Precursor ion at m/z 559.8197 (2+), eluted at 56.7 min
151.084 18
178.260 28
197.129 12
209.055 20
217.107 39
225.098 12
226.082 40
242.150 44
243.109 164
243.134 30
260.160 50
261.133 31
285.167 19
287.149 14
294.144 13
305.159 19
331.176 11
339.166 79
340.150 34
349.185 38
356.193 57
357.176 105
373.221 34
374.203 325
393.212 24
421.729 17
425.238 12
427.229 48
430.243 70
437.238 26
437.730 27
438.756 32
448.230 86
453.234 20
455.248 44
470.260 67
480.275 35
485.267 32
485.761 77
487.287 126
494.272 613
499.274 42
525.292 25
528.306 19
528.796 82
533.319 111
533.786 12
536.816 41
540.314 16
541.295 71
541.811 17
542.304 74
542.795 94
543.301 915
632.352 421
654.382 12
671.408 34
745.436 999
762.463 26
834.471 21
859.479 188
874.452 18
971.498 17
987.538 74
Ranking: {"RQYLAINQI": "99%"}
Mods: none | Monoisotopic mass: 1117.6244 Da | Precursor mass error: +0.4 ppm | Explained intensity: 79% | Bonds covered: 6 of 8 | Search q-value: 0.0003
Interpreted peaks: 260.160: y2, 374.203: y3, 487.287: y4, 671.408: y6, 834.471: y7, 285.167: b2, 448.230: b3, 632.352: b5, 745.436: b6, 373.221: b6++, 859.479: b7, 430.243: b7++, 987.538: b8, 494.272: b8++, 242.150: y2-H2O, 243.134: y2-NH3, 356.193: y3-H2O, 357.176: y3-NH3, 470.260: y4-NH3, 541.295: y5-NH3, 654.382: y6-NH3, 543.301: b4-H2O, 421.729: b7-NH3++, 485.267: b8-H2O++, 485.761: b8-NH3++, 243.109: NQ internal, 427.229: AINQ internal

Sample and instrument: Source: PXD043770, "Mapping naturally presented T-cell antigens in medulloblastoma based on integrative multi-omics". The origin of the sample is Homo sapiens. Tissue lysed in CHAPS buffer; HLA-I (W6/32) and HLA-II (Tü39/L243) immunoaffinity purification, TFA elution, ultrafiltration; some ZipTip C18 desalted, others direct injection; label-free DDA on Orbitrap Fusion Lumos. The experiment did not involve protease digestion of the sample. Which instrument and fragmentation? Orbitrap Fusion Lumos and CID.